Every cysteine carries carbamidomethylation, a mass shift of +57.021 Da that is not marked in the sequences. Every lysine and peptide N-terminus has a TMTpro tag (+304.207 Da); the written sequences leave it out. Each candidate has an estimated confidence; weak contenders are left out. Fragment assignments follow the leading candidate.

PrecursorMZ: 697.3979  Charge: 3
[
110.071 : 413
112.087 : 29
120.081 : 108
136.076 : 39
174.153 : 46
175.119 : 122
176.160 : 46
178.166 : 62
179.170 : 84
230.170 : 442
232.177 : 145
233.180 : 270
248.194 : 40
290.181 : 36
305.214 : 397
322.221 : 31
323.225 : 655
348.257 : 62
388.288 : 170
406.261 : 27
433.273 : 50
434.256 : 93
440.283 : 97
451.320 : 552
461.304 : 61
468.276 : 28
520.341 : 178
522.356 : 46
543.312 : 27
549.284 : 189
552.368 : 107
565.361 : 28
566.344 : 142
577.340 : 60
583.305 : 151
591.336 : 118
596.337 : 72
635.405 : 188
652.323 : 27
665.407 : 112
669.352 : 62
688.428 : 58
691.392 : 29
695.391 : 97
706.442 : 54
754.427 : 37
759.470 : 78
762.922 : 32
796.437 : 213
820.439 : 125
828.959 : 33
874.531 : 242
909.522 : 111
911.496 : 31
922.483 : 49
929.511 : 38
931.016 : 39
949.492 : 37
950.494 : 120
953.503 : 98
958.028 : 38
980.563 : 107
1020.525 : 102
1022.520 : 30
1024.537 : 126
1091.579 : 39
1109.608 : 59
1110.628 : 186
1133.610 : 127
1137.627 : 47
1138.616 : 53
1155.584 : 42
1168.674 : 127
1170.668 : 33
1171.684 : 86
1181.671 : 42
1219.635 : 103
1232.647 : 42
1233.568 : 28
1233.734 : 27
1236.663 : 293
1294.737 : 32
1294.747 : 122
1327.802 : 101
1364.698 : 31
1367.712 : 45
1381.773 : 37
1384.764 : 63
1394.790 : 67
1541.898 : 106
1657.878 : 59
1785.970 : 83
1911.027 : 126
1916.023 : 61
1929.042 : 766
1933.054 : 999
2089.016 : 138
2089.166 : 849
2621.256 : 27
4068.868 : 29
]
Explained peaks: tag ion at 305.21, a1 at 406.26, b1 at 434.26, y1 at 451.32, b2 at 549.28, y2 at 566.34, b5^2+ at 591.34, precursor-H2O^3+ at 691.39, y3 at 695.39, b8^2+ at 762.92, y4 at 796.44, b9^2+ at 820.44, y9^2+ at 828.96, y5 at 909.52, y6 at 980.56, y7-H2O at 1091.58, y7 at 1109.61, b4 at 1110.63, b5 at 1181.67, b6 at 1294.75, y8 at 1541.90
Possible peptides: {"EDKEALTEDK": "99%"}
Calculated monoisotopic mass: 2089.1725 Da; Error: -0.3 ppm; Bond coverage: 9 of 9; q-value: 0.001; From protein: Ubiquitin-like modifier-activating enzyme 1 (Uba1, Q5U300); Species: Rattus norvegicus; Residues whose order the peaks leave open: none

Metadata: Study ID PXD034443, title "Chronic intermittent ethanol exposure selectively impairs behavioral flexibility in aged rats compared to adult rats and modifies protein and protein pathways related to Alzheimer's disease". Biological source: Rattus norvegicus. Sample details: material: hippocampus; time: aged (70 weeks old at start); tmt mix: ethanol gavage and water gavage rats; fraction: 16. Protein digestion was performed with trypsin. Spectra from Q Exactive HF.